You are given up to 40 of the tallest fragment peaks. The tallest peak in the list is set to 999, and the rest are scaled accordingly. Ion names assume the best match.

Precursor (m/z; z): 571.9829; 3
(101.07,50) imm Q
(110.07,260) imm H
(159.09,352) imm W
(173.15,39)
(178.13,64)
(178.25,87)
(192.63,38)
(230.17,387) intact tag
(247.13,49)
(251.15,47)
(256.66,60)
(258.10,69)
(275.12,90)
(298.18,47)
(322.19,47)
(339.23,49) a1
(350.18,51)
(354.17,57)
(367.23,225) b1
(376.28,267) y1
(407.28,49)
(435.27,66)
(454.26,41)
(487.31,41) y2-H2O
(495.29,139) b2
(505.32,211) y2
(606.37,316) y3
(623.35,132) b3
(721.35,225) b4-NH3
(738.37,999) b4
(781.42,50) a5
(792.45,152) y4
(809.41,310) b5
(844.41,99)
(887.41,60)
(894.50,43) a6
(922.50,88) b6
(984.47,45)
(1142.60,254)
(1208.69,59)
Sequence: (tmt)-HQQDALWTEK(tmt) (very high, 99%)
PTMs: a TMT 6/10/11-plex tag on the N-terminus and a TMT 6/10/11-plex tag on K10 | Chemical formula: C71[13C]8H122N18[15N]2O22 | Monoisotopic mass: 1712.9252 Da | Matched intensity: 75% | Bonds covered: 9 of 9 | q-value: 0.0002 | Organism: Homo sapiens

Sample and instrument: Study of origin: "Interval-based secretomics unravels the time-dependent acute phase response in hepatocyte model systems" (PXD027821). The sample material stems from Homo sapiens. Secretomes dried, processed by SP3, digested with trypsin/LysC, TMT-labelled, pooled, high-pH reversed-phase fractionated into 8 fractions; nanoLC C18 50 cm, DDA on Q Exactive Plus or Orbitrap Fusion Lumos. Recorded for this sample: material: secretome (cell culture supernatant). For digestion, trypsin was used.